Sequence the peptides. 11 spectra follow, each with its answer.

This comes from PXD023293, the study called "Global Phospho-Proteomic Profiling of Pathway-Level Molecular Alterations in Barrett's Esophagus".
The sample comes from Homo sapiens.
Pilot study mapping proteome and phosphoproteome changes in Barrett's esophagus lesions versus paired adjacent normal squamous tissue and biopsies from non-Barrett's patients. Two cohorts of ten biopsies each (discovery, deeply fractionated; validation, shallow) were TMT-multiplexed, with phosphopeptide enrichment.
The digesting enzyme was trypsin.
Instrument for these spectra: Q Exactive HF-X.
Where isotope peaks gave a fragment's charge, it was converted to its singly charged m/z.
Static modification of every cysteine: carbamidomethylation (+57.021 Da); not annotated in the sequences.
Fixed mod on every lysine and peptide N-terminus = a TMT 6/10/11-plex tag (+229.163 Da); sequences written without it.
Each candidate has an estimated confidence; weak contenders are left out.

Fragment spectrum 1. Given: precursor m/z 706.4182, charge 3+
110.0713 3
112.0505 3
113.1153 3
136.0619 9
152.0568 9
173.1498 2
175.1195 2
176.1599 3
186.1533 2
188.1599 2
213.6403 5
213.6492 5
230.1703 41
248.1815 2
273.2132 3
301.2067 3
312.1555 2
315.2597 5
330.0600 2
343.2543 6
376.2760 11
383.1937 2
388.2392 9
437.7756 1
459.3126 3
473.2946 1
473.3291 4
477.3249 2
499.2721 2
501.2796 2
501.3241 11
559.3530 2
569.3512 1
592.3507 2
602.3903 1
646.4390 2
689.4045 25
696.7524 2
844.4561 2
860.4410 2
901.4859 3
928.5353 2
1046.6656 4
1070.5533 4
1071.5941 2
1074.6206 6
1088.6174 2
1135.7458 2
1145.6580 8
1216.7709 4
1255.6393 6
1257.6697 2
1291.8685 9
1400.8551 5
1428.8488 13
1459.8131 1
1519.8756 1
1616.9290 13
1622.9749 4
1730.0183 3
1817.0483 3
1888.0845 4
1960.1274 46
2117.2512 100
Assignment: ASLPSSEVAKPSEK [99%]
Calculated mass: 2116.2348 Da
Annotated peaks:
* 230.17 = cleaved tag
* 273.21 = a1
* 301.21 = b1
* 376.28 = y1
* 388.24 = b2
* 473.33 = a3
* 501.32 = b3
* 559.35 = y6(2+)
* 592.35 = y3
* 689.40 = y4
* 901.49 = b7
* 1046.67 = y5
* 1071.59 = b9
* 1216.77 = y7
* 1400.86 = a10
* 1428.85 = b10
* 1519.88 = y10
* 1616.93 = y11
* 1730.02 = y12
* 1817.05 = y13
* 2117.25 = precursor

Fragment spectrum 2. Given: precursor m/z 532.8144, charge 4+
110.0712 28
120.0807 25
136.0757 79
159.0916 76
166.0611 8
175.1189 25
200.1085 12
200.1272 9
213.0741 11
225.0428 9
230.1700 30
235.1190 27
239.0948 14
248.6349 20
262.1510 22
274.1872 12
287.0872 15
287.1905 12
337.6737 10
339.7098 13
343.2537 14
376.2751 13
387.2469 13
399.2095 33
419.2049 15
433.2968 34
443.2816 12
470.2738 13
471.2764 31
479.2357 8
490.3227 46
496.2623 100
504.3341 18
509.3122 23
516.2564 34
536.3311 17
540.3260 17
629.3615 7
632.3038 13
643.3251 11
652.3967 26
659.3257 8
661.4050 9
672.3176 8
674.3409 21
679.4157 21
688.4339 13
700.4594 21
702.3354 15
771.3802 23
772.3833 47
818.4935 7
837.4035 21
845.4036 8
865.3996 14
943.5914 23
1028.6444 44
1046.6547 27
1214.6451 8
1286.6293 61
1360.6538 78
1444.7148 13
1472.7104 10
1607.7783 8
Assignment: LFPLIQTMHSNLAGK [90%]
Calculated mass: 2127.2280 Da
Annotated peaks:
* 110.07 = H immonium
* 120.08 = F immonium
* 230.17 = cleaved tag
* 343.25 = b1
* 376.28 = y1
* 433.30 = y2
* 490.32 = b2
* 504.33 = y3
* 700.46 = b4
* 818.49 = y6

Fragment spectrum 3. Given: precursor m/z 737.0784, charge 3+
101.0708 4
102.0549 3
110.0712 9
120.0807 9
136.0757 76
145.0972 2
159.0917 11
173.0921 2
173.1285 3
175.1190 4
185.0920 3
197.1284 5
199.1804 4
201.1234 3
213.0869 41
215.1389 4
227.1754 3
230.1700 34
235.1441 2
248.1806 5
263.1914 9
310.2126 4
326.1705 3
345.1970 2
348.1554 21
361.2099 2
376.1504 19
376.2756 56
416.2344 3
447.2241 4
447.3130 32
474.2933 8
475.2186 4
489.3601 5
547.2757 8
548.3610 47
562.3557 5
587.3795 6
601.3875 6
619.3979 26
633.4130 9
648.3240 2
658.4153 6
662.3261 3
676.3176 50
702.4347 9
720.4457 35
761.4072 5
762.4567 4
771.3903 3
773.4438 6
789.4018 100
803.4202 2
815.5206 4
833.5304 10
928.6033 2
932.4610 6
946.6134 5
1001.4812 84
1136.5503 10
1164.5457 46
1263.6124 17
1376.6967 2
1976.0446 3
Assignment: DAMELPDYVLLTATAK [99%]
Calculated mass: 2208.2118 Da
Annotated peaks:
* 102.05 = E immonium
* 136.08 = Y immonium
* 145.10 = internal-TA-28
* 173.09 = internal-TA
* 185.09 = internal-PD-28
* 197.13 = internal-LT-18
* 199.18 = internal-LL-28
* 213.09 = internal-PD
* 215.14 = internal-LT
* 227.18 = internal-LL
* 230.17 = cleaved tag
* 326.17 = internal-LPD
* 345.20 = b1
* 376.15 = internal-PDY
* 376.28 = y1
* 416.23 = b2
* 447.31 = y2
* 475.22 = internal-PDYV
* 547.28 = b3
* 548.36 = y3
* 601.39 = y4-18
* 619.40 = y4
* 648.32 = a4
* 676.32 = b4
* 702.43 = y5-18
* 720.45 = y5
* 761.41 = a5
* 771.39 = b5-18
* 789.40 = b5
* 815.52 = y6-18
* 833.53 = y6
* 928.60 = y7-18
* 946.61 = y7
* 1001.48 = b7
* 1136.55 = a8
* 1164.55 = b8
* 1263.61 = b9
* 1376.70 = b10

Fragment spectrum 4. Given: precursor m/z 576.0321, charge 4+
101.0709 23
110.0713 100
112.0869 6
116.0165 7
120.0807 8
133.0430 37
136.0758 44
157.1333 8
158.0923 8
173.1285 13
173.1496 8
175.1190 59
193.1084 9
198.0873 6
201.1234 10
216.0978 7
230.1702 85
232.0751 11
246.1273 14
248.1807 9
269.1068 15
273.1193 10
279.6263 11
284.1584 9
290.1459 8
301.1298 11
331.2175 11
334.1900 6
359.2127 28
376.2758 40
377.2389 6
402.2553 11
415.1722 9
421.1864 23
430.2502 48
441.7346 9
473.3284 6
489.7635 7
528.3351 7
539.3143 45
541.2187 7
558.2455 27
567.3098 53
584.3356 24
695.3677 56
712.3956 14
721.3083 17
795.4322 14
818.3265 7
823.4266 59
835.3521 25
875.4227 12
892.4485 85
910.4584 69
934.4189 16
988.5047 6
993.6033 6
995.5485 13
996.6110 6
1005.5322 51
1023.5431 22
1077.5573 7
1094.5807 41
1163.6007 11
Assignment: EAHQQSLACIVNYHMDR [99%]
Calculated mass: 2300.0993 Da
Annotated peaks:
* 101.07 = Q immonium
* 110.07 = H immonium
* 112.09 = R-17 immonium
* 133.04 = C(cam) immonium
* 136.08 = Y immonium
* 158.09 = y1-17
* 173.13 = internal-SL-28
* 175.12 = y1
* 198.09 = internal-QS-18
* 201.12 = internal-SL
* 216.10 = internal-QS
* 230.17 = cleaved tag
* 232.08 = internal-AC
* 269.11 = internal-HM
* 273.12 = y2-17
* 279.63 = y4(2+)
* 284.16 = b3(2+)
* 290.15 = y2
* 301.13 = internal-YH
* 331.22 = a1
* 359.21 = b1
* 402.26 = a2
* 415.17 = internal-NYH
* 421.19 = y3
* 430.25 = b2
* 539.31 = a3
* 541.22 = y4-17
* 558.25 = y4
* 567.31 = b3
* 695.37 = b4
* 721.31 = y5
* 795.43 = a5
* 818.33 = y6-17
* 823.43 = b5
* 835.35 = y6
* 892.45 = b6-18
* 910.46 = b6
* 934.42 = y7
* 995.55 = a7
* 1005.53 = b7-18
* 1023.54 = b7
* 1077.56 = b8-17
* 1094.58 = b8

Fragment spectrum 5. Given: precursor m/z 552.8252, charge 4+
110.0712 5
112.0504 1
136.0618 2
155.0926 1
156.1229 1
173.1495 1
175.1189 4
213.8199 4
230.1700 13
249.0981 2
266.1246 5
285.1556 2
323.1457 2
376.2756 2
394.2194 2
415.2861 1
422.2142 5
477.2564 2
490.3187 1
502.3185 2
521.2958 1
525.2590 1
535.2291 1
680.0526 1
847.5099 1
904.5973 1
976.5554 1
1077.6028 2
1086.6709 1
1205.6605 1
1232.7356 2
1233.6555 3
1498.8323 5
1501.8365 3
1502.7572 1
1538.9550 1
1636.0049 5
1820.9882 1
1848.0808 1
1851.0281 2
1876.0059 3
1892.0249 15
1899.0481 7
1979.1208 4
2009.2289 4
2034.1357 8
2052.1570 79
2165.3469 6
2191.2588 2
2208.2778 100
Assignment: MKEEEQAGKNK [90%]
Calculated mass: 2207.2755 Da
Annotated peaks:
* 230.17 = cleaved tag
* 376.28 = y1
* 490.32 = y2
* 847.51 = b3
* 904.60 = y4
* 976.56 = b4
* 1086.67 = y6-17
* 1205.66 = a6
* 1232.74 = y7
* 1233.66 = b6
* 1848.08 = y10
* 2208.28 = precursor

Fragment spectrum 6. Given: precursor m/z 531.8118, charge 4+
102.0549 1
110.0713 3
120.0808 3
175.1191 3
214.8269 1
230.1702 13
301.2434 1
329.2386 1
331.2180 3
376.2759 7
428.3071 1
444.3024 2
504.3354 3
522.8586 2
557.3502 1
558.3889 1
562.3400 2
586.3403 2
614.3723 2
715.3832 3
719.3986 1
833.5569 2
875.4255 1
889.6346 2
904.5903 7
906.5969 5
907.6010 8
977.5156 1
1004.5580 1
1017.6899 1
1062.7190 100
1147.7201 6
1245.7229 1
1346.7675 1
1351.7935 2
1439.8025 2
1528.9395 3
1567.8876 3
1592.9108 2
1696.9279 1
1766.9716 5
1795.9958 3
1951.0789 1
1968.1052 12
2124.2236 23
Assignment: VVEGFTDEEKRK [90%]
Calculated mass: 2123.2195 Da
Annotated peaks:
* 102.05 = E immonium
* 120.08 = F immonium
* 230.17 = cleaved tag
* 301.24 = a1
* 329.24 = b1
* 376.28 = y1
* 428.31 = b2
* 557.35 = b3
* 614.37 = b4
* 889.63 = y3
* 977.52 = b7
* 1147.72 = y5
* 1245.72 = y6-17
* 1346.77 = y7-17
* 1567.89 = y9
* 1696.93 = y10
* 1796.00 = y11
* 2124.22 = precursor

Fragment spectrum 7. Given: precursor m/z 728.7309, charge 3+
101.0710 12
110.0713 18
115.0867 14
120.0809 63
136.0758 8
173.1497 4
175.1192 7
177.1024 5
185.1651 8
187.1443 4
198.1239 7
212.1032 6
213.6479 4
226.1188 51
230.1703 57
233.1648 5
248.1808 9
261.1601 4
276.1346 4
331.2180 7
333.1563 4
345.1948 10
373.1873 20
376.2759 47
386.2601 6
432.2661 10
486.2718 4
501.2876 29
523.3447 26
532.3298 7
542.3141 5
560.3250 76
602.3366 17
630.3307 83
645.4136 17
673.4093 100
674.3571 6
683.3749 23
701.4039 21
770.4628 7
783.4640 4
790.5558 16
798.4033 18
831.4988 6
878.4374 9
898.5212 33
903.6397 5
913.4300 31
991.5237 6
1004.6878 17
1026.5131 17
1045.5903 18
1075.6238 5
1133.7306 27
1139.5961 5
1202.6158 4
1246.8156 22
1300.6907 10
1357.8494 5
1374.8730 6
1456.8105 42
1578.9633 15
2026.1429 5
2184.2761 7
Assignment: TTQIPQFLLDDCFK [99%]
Calculated mass: 2183.1702 Da
Annotated peaks:
* 101.07 = Q immonium
* 120.08 = F immonium
* 198.12 = internal-PQ-28
* 226.12 = internal-PQ
* 230.17 = cleaved tag
* 233.16 = internal-FL-28
* 261.16 = internal-FL
* 276.13 = internal-QF
* 331.22 = b1
* 373.19 = internal-PQF
* 376.28 = y1
* 432.27 = b2
* 486.27 = internal-IPQF
* 523.34 = y2
* 532.33 = a3
* 542.31 = b3-18
* 560.33 = b3
* 645.41 = a4
* 673.41 = b4
* 683.37 = y3
* 770.46 = b5
* 798.40 = y4
* 898.52 = b6
* 913.43 = y5
* 1026.51 = y6
* 1045.59 = b7
* 1139.60 = y7

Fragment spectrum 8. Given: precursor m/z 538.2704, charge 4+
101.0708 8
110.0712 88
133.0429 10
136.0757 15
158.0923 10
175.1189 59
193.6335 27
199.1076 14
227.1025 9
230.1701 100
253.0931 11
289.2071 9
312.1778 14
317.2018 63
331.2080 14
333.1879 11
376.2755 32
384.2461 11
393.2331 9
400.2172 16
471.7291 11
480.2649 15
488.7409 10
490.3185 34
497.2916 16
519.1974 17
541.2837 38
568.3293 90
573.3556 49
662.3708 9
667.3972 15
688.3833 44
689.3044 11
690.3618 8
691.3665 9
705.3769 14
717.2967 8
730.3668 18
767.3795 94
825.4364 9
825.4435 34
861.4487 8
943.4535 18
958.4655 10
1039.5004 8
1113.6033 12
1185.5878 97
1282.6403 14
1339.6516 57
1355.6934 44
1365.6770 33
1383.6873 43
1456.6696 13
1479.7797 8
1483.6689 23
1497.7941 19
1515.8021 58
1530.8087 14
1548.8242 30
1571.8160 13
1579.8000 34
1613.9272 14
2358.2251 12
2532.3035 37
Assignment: SPPGVCSRDPTPEQTHR [99%]
Calculated mass: 2149.0537 Da
Annotated peaks:
* 101.07 = Q immonium
* 110.07 = H immonium
* 133.04 = C(cam) immonium
* 158.09 = y1-17
* 175.12 = y1
* 199.11 = internal-PT
* 227.10 = internal-PE
* 230.17 = cleaved tag
* 289.21 = a1
* 312.18 = y2
* 317.20 = b1
* 519.20 = internal-CSRD
* 541.28 = y4
* 568.33 = b4
* 667.40 = b5
* 767.38 = y6
* 1185.59 = b9
* 1282.64 = b10
* 1355.69 = a11
* 1365.68 = b11-18
* 1383.69 = b11
* 1483.67 = y12

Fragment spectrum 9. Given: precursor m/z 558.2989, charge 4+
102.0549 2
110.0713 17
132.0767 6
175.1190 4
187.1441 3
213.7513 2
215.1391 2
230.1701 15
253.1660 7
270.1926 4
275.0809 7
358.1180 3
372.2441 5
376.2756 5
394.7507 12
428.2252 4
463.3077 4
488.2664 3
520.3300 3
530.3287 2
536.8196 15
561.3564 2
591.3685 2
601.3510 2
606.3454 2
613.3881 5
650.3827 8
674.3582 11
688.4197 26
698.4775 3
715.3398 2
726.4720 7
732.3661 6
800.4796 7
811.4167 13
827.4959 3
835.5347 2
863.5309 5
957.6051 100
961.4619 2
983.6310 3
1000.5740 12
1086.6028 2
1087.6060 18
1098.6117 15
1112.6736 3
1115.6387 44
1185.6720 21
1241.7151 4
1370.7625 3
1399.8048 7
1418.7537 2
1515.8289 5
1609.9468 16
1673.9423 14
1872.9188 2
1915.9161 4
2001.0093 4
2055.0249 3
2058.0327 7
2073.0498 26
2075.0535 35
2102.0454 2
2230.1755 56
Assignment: ACRDQEEEYKSK [90%]
Calculated mass: 2229.1668 Da
Annotated peaks:
* 102.05 = E immonium
* 230.17 = cleaved tag
* 376.28 = y1
* 463.31 = y2
* 715.34 = b4-17
* 732.37 = b4
* 983.63 = y4
* 1112.67 = y5
* 1241.72 = y6
* 1370.76 = y7
* 2230.18 = precursor

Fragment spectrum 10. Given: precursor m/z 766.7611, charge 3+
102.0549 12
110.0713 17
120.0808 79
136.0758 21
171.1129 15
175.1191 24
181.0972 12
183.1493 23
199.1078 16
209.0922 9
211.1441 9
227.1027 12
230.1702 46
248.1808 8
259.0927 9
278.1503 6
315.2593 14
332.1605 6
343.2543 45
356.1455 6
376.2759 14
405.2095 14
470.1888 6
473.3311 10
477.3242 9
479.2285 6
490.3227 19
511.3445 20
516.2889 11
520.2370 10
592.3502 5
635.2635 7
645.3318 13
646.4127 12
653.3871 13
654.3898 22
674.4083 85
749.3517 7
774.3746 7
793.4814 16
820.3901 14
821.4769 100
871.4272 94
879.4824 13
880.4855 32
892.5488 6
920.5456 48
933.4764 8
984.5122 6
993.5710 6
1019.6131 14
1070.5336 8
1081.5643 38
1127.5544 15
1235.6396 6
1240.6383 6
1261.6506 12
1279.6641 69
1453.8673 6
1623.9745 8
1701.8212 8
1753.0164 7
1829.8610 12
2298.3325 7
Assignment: LPAYFVVPTPLPEENVQR [99%]
Calculated mass: 2297.2623 Da
Annotated peaks:
* 102.05 = E immonium
* 120.08 = F immonium
* 136.08 = Y immonium
* 171.11 = internal-PT-28
* 175.12 = y1
* 181.10 = internal-PT-18
* 183.15 = internal-PL-28
* 199.11 = internal-PT
* 209.09 = internal-PE-18
* 211.14 = internal-PL
* 227.10 = internal-PE
* 230.17 = cleaved tag
* 259.09 = internal-EE
* 315.26 = a1
* 332.16 = internal-PAY
* 343.25 = b1
* 356.15 = internal-PEE
* 470.19 = internal-PEEN
* 479.23 = internal-PAYF
* 511.34 = b3
* 516.29 = y4
* 645.33 = y5
* 646.41 = a4
* 674.41 = b4
* 774.37 = y6
* 793.48 = a5
* 821.48 = b5
* 871.43 = y7
* 892.55 = a6
* 920.55 = b6
* 984.51 = y8
* 1019.61 = b7
* 1081.56 = y9
* 1261.65 = y11-18
* 1279.66 = y11

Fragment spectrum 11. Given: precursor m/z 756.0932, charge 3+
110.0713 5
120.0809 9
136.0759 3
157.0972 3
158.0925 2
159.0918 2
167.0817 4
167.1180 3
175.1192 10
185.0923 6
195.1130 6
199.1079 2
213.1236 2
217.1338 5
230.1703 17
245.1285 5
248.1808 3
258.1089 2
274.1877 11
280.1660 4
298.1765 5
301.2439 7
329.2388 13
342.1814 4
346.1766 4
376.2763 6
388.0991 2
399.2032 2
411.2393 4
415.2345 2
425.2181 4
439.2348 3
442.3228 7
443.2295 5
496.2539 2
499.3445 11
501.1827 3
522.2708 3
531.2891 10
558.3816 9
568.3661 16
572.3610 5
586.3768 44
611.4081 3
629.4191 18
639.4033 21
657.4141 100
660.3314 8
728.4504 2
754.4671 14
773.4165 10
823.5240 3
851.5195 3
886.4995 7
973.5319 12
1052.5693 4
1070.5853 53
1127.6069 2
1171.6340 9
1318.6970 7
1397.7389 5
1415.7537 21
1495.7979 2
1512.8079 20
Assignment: VLGSAPPPFTPSLLEQEVR [99%]
Calculated mass: 2265.2572 Da
Annotated peaks:
* 120.08 = F immonium
* 157.10 = internal-PS-28
* 158.09 = y1-17
* 167.08 = internal-PS-18
* 167.12 = internal-PP-28
* 175.12 = y1
* 185.09 = internal-PS
* 195.11 = internal-PP
* 199.11 = internal-TP
* 217.13 = internal-PF-28
* 230.17 = cleaved tag
* 245.13 = internal-PF
* 258.11 = internal-EQ
* 274.19 = y2
* 280.17 = internal-PSL-18
* 298.18 = internal-PSL
* 301.24 = a1
* 329.24 = b1
* 342.18 = internal-PPF
* 346.18 = internal-PFT
* 439.23 = internal-PPPF
* 442.32 = b2
* 443.23 = internal-PPFT
* 499.34 = b3
* 531.29 = y4
* 558.38 = a4
* 568.37 = b4-18
* 586.38 = b4
* 629.42 = a5
* 639.40 = b5-18
* 657.41 = b5
* 660.33 = y5
* 754.47 = b6
* 773.42 = y6
* 823.52 = a7
* 851.52 = b7
* 886.50 = y7
* 973.53 = y8
* 1052.57 = y9-18
* 1070.59 = y9
* 1171.63 = y10
* 1318.70 = y11
* 1397.74 = y12-18
* 1415.75 = y12
* 1512.81 = y13